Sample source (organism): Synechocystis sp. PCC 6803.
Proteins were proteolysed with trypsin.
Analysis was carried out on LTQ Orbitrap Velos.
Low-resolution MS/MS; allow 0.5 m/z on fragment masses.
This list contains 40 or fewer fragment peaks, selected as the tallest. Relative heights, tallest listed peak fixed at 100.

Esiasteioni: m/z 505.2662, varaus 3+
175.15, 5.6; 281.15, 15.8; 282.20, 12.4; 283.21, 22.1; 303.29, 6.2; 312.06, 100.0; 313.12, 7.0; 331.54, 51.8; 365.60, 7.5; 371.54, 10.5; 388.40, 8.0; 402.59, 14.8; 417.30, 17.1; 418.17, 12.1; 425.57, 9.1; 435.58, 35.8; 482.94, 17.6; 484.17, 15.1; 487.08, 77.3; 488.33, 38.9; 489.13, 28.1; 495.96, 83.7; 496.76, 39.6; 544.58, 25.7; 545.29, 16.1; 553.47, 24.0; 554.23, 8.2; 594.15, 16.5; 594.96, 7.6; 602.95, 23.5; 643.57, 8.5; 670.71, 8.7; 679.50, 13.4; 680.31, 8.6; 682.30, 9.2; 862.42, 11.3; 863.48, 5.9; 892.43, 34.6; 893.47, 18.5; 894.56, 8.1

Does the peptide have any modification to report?
Yes. Modification(s): cyclisation to pyroglutamate on the N-terminus.

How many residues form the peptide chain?
A total of 13 residues.

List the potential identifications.
[-17.0265]-QVVVDRPDYAGRR
How sure: 99%

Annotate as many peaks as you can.
175.15  y1+
388.40  y3+
312.06  y5++
495.96  y8++
553.47  y9++
602.95  y10++
402.59  y10+++
435.58  y11+++
892.43  b8+
670.71  b12++
643.57  y11-H2O++
893.47  b8+ isotope

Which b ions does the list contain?
b8 and b12.

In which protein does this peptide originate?
ATP-dependent zinc metalloprotease FtsH 3 (ftsH3, P72991), residues 325 to 337.

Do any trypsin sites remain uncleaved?
Missed cleavage count: 1; located after R12.

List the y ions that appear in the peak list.
y1, y3, y5, y8, y9, y10 and y11.